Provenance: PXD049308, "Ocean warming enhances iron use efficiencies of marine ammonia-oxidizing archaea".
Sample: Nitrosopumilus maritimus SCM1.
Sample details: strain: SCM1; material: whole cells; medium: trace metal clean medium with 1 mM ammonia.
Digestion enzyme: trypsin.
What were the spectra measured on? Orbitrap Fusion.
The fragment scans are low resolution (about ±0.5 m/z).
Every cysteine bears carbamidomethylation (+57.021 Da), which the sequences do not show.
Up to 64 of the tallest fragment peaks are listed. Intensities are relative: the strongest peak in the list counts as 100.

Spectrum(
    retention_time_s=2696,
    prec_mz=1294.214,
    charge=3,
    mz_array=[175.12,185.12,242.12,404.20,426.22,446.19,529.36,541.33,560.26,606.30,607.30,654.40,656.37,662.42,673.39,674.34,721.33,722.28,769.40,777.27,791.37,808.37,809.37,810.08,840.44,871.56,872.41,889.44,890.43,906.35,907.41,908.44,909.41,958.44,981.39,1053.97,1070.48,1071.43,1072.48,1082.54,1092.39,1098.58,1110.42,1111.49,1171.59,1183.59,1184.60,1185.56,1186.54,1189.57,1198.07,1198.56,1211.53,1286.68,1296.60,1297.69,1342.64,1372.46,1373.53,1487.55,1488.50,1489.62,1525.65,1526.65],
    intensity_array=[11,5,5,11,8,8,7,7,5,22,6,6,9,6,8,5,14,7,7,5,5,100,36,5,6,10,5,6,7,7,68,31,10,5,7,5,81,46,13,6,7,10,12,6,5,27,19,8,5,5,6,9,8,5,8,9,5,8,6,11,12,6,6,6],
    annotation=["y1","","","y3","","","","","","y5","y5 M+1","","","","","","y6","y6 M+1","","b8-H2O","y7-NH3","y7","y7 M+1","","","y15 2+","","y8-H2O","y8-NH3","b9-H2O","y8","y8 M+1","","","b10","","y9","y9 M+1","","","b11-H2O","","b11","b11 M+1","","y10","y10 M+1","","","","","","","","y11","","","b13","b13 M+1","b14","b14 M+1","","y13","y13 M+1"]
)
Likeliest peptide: EFGSSGDDEGEFDDPSGLALNSENDLLYVSDSDNDR
Estimated probability: 90%
Alternative assignments: none found
Formula: C160H234N42O71
Bonds covered: 15 of 35
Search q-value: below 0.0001
Organism: Nitrosopumilus maritimus
Observed mass: 3879.620 Da